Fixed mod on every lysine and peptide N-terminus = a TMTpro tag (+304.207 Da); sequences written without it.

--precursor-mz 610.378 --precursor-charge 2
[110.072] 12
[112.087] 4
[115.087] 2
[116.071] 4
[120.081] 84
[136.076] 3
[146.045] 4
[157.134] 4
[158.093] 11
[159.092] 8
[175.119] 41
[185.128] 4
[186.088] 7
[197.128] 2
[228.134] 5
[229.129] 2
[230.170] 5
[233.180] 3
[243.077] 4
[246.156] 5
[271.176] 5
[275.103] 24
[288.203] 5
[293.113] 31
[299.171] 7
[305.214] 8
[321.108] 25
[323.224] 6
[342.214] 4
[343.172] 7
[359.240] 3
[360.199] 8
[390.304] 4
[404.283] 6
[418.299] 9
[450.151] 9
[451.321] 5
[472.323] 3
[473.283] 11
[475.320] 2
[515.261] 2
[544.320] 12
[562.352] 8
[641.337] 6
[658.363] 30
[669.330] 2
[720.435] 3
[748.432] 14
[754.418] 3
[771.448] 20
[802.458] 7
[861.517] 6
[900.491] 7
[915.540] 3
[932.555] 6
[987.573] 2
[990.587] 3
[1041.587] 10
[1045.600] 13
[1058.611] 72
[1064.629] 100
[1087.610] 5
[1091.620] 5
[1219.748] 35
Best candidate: LGSWLAIR (prob. 99%)
Modified residues: only the fixed ones
Elemental formula: C51[13C]7H95N13[15N]2O13
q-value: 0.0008
Protein: Tight junction protein 1 (TJP1, Q07157)
Location: 554-561
Neutral mass: 1218.741 Da
Residues the ladder does not order: none
Fragment ions:
[110.072] 12 unknown
[112.087] 4 imm. R-NH3
[115.087] 2 unknown
[116.071] 4 unknown
[120.081] 84 unknown
[136.076] 3 unknown
[146.045] 4 unknown
[157.134] 4 unknown
[158.093] 11 y1-NH3
[159.092] 8 imm. W
[175.119] 41 y1
[185.128] 4 unknown
[186.088] 7 unknown
[197.128] 2 unknown
[228.134] 5 unknown
[229.129] 2 unknown
[230.170] 5 unknown
[233.180] 3 unknown
[243.077] 4 unknown
[246.156] 5 unknown
[271.176] 5 y2-NH3
[275.103] 24 unknown
[288.203] 5 y2
[293.113] 31 unknown
[299.171] 7 unknown
[305.214] 8 whole tag
[321.108] 25 unknown
[323.224] 6 unknown
[342.214] 4 y3-NH3
[343.172] 7 unknown
[359.240] 3 y3
[360.199] 8 unknown
[390.304] 4 a1
[404.283] 6 unknown
[418.299] 9 b1
[450.151] 9 unknown
[451.321] 5 unknown
[472.323] 3 y4
[473.283] 11 unknown
[475.320] 2 b2
[515.261] 2 unknown
[544.320] 12 unknown
[562.352] 8 b3
[641.337] 6 unknown
[658.363] 30 unknown
[669.330] 2 unknown
[720.435] 3 a4
[748.432] 14 b4
[754.418] 3 unknown
[771.448] 20 unknown
[802.458] 7 y7
[861.517] 6 b5
[900.491] 7 unknown
[915.540] 3 unknown
[932.555] 6 b6
[987.573] 2 unknown
[990.587] 3 unknown
[1041.587] 10 unknown
[1045.600] 13 unknown
[1058.611] 72 unknown
[1064.629] 100 unknown
[1087.610] 5 unknown
[1091.620] 5 unknown
[1219.748] 35 precursor

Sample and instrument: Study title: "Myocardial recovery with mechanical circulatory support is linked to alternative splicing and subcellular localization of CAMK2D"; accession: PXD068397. organism=Homo sapiens. The protein sample was treated with trypsin for digestion. The instrument used was Q Exactive HF-X. The software merged each recognised isotope cluster into one peak at charge 1.